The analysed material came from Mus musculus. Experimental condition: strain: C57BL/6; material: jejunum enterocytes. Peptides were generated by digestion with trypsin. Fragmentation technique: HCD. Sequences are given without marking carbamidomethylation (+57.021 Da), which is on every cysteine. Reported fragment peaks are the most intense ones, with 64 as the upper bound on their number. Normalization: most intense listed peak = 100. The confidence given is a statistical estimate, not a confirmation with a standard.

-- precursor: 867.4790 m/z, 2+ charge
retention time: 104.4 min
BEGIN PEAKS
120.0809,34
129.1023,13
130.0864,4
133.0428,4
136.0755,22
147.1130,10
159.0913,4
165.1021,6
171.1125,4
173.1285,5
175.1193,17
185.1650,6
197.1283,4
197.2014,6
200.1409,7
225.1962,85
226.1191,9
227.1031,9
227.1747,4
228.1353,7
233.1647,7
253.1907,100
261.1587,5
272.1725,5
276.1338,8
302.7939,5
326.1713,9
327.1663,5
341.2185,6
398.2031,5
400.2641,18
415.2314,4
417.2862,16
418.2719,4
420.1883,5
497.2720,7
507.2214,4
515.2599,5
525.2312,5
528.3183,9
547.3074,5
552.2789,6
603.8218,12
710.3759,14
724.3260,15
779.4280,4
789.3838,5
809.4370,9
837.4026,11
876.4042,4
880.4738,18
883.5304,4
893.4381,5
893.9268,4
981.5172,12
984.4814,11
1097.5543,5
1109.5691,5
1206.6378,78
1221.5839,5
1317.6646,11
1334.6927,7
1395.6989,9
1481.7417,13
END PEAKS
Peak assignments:
147.1130,y1 +K
418.2719,y4 +SLA
547.3074,y5 +E
710.3759,y6 +Y
809.4370,y7 +V
880.4738,y8 +A
981.5172,y9 +T
1109.5691,y10 +Q
1206.6378,y11 +P
603.8218,y11²⁺
1334.6927,y12 +Q
1481.7417,y13 +F
253.1907,b2 +[Delta:H(2)C(2)]-IL
400.2641,b3 +F
528.3183,b4 +Q
129.1023,y1-H2O
130.0864,y1-NH3
200.1409,y2-H2O
1317.6646,y12-NH3
225.1962,a2
171.1125,internal-AV
226.1191,internal-QP
233.1647,internal-LF-CO
261.1587,internal-LF
276.1338,internal-FQ
327.1663,internal-PQT
398.2031,internal-PQTA
497.2720,internal-PQTAV
120.0809,imm(F)
136.0755,imm(Y)
Putative IDs:
1. [Delta:H(2)C(2)]-ILFQPQTAVYESLAK, probability 0.80
Neutral mass: 1732.943 Da